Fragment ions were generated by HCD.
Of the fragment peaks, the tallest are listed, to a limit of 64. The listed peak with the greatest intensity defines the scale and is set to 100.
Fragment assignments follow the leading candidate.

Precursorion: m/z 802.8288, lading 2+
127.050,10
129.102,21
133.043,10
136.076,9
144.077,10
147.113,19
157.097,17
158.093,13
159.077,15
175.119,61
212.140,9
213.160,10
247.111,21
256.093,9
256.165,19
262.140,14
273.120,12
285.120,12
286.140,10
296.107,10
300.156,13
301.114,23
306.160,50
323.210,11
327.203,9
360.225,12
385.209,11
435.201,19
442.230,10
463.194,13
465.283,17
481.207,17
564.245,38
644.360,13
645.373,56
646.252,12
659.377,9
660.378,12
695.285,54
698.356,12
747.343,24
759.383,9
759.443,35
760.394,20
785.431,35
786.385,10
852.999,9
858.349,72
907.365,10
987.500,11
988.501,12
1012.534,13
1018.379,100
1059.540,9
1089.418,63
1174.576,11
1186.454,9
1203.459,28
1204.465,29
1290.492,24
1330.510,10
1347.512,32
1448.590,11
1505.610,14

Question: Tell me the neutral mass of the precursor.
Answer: Taking the proton mass 1.00728 off the m/z and then multiplying by 2 gives 1603.643 Da.

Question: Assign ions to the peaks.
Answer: 175.119 -> y1 | 306.160 -> y2 | 435.201 -> y3 | 564.245 -> y4 | 695.285 -> y5 | 858.349 -> y6 | 1018.379 -> y7 | 1089.418 -> y8 | 1203.459 -> y9 | 1290.492 -> y10 | 1347.512 -> y11 | 157.097 -> b2 | 158.093 -> y1-NH3 | 129.102 -> a2 | 159.077 -> int GT | 273.120 -> int SNA | 133.043 -> Imm-C(cam) | 136.076 -> Imm-Y | 1204.465 -> y9 isotope

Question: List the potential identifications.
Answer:
- VGTGSNAC(cam)YMEEMR (confident)

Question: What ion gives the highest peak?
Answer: m/z 1018.379, ion y7, the last 7 residues (CYMEEMR), charge 1+.